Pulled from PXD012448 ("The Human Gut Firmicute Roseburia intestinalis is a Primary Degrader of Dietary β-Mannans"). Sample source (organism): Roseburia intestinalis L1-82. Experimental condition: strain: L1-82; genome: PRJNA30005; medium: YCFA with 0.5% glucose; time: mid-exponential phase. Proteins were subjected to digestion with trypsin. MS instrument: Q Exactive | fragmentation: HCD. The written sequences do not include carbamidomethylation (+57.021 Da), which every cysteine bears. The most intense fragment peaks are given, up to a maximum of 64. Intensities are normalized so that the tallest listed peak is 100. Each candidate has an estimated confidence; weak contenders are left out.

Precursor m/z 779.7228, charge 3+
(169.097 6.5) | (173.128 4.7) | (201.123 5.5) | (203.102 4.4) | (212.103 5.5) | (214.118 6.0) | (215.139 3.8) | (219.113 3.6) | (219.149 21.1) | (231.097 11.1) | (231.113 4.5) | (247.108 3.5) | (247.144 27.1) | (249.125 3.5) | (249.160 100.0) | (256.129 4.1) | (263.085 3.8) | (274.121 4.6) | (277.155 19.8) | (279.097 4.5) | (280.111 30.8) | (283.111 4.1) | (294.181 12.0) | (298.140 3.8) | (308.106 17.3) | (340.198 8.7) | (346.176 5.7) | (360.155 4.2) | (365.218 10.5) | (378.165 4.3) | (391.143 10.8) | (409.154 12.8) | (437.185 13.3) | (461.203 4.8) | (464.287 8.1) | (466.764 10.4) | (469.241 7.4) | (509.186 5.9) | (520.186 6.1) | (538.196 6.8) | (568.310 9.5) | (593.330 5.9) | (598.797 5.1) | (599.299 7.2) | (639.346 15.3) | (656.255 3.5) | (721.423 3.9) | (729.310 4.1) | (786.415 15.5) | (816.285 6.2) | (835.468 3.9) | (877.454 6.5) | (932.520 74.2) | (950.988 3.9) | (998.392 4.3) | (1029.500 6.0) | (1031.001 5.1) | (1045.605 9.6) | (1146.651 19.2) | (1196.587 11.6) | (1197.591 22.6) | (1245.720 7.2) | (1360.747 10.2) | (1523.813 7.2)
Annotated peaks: 294.181 [y2 +FK], 365.218 [y3 +A], 464.287 [y4 +V], 593.330 [y5 +E], 721.423 [y6 +K], 835.468 [y7 +N], 932.520 [y8 +P], 466.764 [y8++], 1045.605 [y9 +I], 1146.651 [y10 +T], 1245.720 [y11 +V], 1360.747 [y12 +D], 1523.813 [y13 +Y], 877.454 [y15++ +TE], 950.988 [y16++ +F], 1031.001 [y17++ +C], 277.155 [b2 +YI], 437.185 [b3 +C], 249.160 [a2], 173.128 [int. VT-CO], 201.123 [int. VT], 203.102 [int. TE-CO], 212.103 [int. PN], 215.139 [int. TI], 219.113 [int. AF], 231.097 [int. TE], 231.113 [int. FT-H2O], 249.125 [int. FT], 274.121 [int. IC], 279.097 [int. YD], 280.111 [int. CF-CO], 308.106 [int. CF], 340.198 [int. PNK], 360.155 [int. FTE-H2O], 378.165 [int. FTE], 391.143 [int. CFT-H2O], 409.154 [int. CFT], 469.241 [int. PNKE], 509.186 [int. TEYD], 538.196 [int. CFTE], 568.310 [int. PNKEV], 639.346 [int. PNKEVA]
Best hit: YICFTEYDVTIPNKEVAFK, confident, 99%
Chemical formula: C109H161N23O32S | Intensity explained: 74% | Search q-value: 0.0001 | Protein match: 2,3-bisphosphoglycerate-independent phosphoglycerate mutase (gpmI, C7GDM9) | Position in protein: 289-307